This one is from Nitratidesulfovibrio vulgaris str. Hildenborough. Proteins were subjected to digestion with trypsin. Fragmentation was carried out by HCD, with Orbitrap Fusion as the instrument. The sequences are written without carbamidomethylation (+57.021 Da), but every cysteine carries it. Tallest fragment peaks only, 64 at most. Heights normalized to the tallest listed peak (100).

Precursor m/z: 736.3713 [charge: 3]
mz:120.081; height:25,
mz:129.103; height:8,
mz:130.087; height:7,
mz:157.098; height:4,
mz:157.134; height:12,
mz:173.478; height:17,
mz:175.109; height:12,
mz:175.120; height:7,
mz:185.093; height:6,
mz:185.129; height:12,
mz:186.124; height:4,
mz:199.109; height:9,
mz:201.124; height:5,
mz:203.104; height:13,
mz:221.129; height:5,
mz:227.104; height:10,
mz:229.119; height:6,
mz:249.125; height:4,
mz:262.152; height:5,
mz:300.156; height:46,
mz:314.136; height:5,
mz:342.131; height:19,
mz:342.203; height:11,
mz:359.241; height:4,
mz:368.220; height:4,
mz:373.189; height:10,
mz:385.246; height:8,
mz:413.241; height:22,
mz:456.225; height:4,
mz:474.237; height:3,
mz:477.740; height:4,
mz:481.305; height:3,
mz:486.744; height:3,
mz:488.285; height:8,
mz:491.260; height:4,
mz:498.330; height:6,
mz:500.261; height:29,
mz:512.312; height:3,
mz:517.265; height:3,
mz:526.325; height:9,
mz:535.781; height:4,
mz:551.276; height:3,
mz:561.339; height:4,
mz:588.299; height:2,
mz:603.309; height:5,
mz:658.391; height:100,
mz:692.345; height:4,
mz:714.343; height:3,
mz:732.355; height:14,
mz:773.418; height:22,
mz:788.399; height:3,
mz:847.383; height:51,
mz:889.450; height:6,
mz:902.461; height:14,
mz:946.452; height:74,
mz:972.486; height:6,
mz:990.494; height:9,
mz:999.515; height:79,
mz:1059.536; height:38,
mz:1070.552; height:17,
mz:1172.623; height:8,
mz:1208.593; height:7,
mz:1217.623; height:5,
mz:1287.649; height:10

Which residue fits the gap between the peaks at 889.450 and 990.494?
Taking the difference yields 101.044, in agreement with threonine (T), residue mass 101.048.

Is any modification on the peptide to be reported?
None.

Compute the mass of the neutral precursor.
Mass (neutral) 2206.092 Da, computed as (m/z − 1.00728) × 3.

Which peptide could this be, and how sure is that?
TTEGKPFQTFAPEDPSLVSR
Certainty: 99%

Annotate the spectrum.
Imm-F 120.081
a(2) 175.109
y(1) 175.120
b(2)-H2O 185.093
GK internal 186.124
PE-CO internal 199.109
SL internal 201.124
b(2) 203.104
TF-CO internal 221.129
PE internal 227.104
TF internal 249.125
y(2) 262.152
b(3)-H2O 314.136
PED internal 342.131
PFQ internal 373.189
PFQT internal 474.237
b(9)-H2O^2 486.744
y(9)-H2O^2 491.260
y(9)^2 500.261
b(5) 517.265
y(10)^2 535.781
y(5) 561.339
y(6) 658.391
PFQTFA internal 692.345
y(7) 773.418
y(14)-H2O^2 788.399
b(8) 889.450
y(8) 902.461
b(9)-H2O 972.486
b(9) 990.494
y(9) 999.515
y(10) 1070.552
b(11) 1208.593
y(11) 1217.623
b(12)-H2O 1287.649